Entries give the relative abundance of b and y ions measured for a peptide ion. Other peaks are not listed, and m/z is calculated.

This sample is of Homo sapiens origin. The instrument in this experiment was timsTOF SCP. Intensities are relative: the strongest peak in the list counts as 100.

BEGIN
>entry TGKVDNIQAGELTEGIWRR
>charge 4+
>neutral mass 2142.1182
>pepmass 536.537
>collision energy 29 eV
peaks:
• 644.344 100 y11 2+
• 608.825 86 y10 2+
• 708.373 86 y12 2+
• 728.394 53 b7
• 344.206 53 y5 2+
• 308.158 52 b6 2+
• 613.822 52 b12 2+
• 364.701 45 b7 2+
• 687.405 44 y5
• 515.793 43 y8 2+
• 615.310 40 b6
• 459.251 37 y7 2+
• 386.240 32 b4
• 580.315 32 y9 2+
• 764.915 28 y13 2+
• 517.299 28 y3
• 501.267 27 b5
• 856.452 27 b8
• 917.495 25 y7
• 816.448 13 y6
END

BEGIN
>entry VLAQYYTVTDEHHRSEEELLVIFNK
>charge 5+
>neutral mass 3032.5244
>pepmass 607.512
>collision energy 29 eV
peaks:
• 620.377 100 y5
• 412.255 58 b4
• 1094.501 47 b18 2+
• 284.197 45 b3
• 408.224 45 y3
• 575.319 37 b5
• 998.000 35 y16 2+
• 521.308 28 y4
• 733.461 25 y6
• 738.382 12 b6
END

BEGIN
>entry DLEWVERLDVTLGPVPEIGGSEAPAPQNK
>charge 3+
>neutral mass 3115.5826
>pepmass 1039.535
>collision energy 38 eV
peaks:
• 486.267 100 y4
• 772.351 86 b6
• 358.161 79 b3
• 735.385 77 b12 2+
• 654.357 74 y6
• 975.004 73 b17 2+
• 861.957 70 b15 2+
• 1088.568 70 b20 2+
• 998.490 65 y10
• 628.320 63 b10 2+
• 1156.563 62 b9
• 1031.546 61 b18 2+
• 697.849 61 y14 2+
• 812.422 59 b14 2+
• 471.238 59 y9 2+
• 981.021 55 y20 2+
• 931.486 50 y19 2+
• 1394.691 50 y14
• 763.896 49 b13 2+
• 1060.057 45 b19 2+
• 795.910 45 y16 2+
• 1041.536 43 b8
• 544.240 43 b4
• 678.843 41 b11 2+
• 1055.512 41 y11
• 725.394 39 y7
• 824.420 39 y17 2+
• 1255.632 38 b10
• 229.118 37 b2
• 557.304 37 y5
• 1469.763 31 b12
• 1168.596 26 y12
• 1356.679 26 b11
• 1196.605 15 b22 2+
END

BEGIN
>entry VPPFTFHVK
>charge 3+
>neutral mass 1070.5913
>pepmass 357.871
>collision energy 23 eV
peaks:
• 631.356 100 y5
• 778.425 98 y6
• 486.769 96 y8 2+
• 530.309 63 y4
• 438.242 60 y7 2+
• 246.181 58 y2
• 875.477 37 y7
END

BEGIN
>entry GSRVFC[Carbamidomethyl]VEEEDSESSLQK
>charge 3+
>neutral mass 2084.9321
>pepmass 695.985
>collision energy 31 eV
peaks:
• 468.224 100 b8 2+
• 547.299 97 b5
• 354.168 86 b6 2+
• 403.703 77 b7 2+
• 691.362 69 y6
• 576.257 65 y10 2+
• 806.398 62 b7
• 388.255 59 y3
• 511.735 48 y9 2+
• 532.745 47 b9 2+
• 762.817 45 b13 2+
• 707.329 44 b6
• 597.266 43 b10 2+
• 654.780 43 b11 2+
• 698.296 38 b12 2+
• 935.440 38 b8
• 778.394 35 y7
• 1280.549 35 y11
• 893.421 33 y8
• 562.320 32 y5
• 1064.483 27 b9
• 400.230 26 b4
• 275.171 24 y2
• 274.153 21 b5 2+
• 475.287 21 y4
• 690.312 21 y12 2+
• 389.701 20 y7 2+
• 893.396 18 y15 2+
• 1022.464 18 y9
• 1151.506 18 y10
• 1193.526 12 b10
END

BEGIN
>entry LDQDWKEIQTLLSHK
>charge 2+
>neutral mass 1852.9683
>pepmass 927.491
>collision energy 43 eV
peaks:
• 284.172 100 y2
• 826.478 80 y7
• 1028.505 69 b8
• 915.421 66 b7
• 658.283 65 b5
• 786.378 61 b6
• 939.562 51 y8
END

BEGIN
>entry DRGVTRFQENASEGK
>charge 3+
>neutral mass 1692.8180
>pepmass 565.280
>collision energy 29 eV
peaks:
• 602.297 100 b10 2+
• 420.209 70 y4
• 774.363 64 b14 2+
• 683.341 64 y12 2+
• 545.275 59 b9 2+
• 681.331 58 b12 2+
• 637.815 53 b11 2+
• 491.246 42 y5
• 745.853 38 b13 2+
• 685.374 31 b6
• 862.390 31 y8
• 272.135 25 b2
END